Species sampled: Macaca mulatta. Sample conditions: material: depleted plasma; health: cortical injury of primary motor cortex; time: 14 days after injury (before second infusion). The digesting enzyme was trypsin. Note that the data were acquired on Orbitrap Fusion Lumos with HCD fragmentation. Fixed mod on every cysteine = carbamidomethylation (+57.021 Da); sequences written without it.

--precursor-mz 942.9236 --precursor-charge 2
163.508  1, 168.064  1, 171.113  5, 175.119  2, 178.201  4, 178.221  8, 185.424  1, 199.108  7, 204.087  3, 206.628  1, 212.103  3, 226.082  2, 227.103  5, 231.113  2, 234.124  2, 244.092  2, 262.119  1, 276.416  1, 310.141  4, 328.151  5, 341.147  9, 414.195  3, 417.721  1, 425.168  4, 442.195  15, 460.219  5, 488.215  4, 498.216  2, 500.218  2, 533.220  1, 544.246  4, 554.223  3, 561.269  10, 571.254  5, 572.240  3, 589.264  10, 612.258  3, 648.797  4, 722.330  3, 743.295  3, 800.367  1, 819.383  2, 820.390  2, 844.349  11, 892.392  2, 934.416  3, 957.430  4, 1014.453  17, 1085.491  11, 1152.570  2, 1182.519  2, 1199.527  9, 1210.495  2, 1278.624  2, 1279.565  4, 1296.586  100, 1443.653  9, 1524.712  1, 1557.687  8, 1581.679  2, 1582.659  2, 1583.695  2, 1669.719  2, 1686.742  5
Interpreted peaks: {"1296.586": "y11", "1014.453": "y8", "442.195": "b4", "844.349": "y6", "1085.491": "y9", "589.264": "b5", "561.269": "a5", "1443.653": "y12", "1199.527": "y10", "341.147": "internal PEN", "1557.687": "y13", "199.108": "b2", "328.151": "b3", "171.113": "a2", "1686.742": "y14", "571.254": "b5-18", "227.103": "internal PE", "648.797": "y11^2", "1279.565": "y11-17", "425.168": "b4-17", "310.141": "b3-18", "488.215": "internal PENF", "957.430": "y7", "743.295": "y5", "612.258": "y4", "212.103": "internal PN", "572.240": "b5-17", "722.330": "y12^2", "934.416": "precursor-17^2", "244.092": "internal EN", "175.119": "y1", "498.216": "y3", "1669.719": "y14-17", "892.392": "y15^2", "234.124": "internal NF-28", "226.082": "internal EN-18", "262.119": "internal NF", "800.367": "b7"}
Candidate: TPENFPNAGLTMNYCR (confidence 0.99)
PTMs: only the fixed ones
Formula: C80H121N23O26S2
Calculated mass: 1883.8295 Da
Intensity explained: 83%
Precursor neutral mass: 1883.833 Da